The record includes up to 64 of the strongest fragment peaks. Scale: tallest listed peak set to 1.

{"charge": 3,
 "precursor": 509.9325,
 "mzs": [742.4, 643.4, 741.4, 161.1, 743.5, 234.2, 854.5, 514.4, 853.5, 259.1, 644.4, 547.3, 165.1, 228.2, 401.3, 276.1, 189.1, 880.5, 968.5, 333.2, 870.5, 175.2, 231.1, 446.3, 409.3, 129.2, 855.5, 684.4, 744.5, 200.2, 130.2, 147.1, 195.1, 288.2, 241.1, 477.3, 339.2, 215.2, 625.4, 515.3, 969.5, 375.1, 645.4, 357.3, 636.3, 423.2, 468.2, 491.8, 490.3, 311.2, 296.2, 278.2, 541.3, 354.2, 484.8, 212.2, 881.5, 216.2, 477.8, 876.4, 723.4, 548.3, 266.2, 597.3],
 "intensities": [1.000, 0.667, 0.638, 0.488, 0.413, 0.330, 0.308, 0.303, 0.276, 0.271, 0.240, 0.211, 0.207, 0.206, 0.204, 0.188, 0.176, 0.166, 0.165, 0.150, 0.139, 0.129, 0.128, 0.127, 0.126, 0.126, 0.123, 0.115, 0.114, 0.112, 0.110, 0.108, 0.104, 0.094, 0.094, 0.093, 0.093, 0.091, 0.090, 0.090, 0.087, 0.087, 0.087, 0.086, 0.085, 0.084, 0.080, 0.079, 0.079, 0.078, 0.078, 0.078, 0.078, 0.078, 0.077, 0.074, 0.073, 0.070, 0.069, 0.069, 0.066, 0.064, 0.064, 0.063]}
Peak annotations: y1 +K at 147.1; y2 +S at 234.2; y3 +V at 333.2; y4 +I at 446.3; y5 +T at 547.3; y6 +H at 684.4; y7 +G at 741.4; y8 +I at 854.5; y9 +N at 968.5; y9 2+ at 484.8; y10 2+ +L at 541.3; b2 +GM at 189.1; y7-H2O at 723.4; a2 at 161.1; y5 M+1 at 548.3; y8 M+1 at 855.5; y9 M+1 at 969.5
Suggested sequence: GMEELNIGHTIVSK 99%
Molecular formula: C65H110N18O22S
Calculated mass: 1526.7763 Da
Precursor mass error: -0.4 ppm
Bonds covered: 11 of 13
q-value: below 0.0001
Species: Trichodesmium erythraeum
Observed mass: 1526.776 Da

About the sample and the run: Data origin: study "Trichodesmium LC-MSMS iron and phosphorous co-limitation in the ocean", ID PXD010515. Sample origin: Trichodesmium erythraeum IMS101. Sample conditions: strain: IMS101. The peptides result from digestion with trypsin. MS used: Orbitrap Fusion. MS2 resolution: low (0.5 m/z tolerance).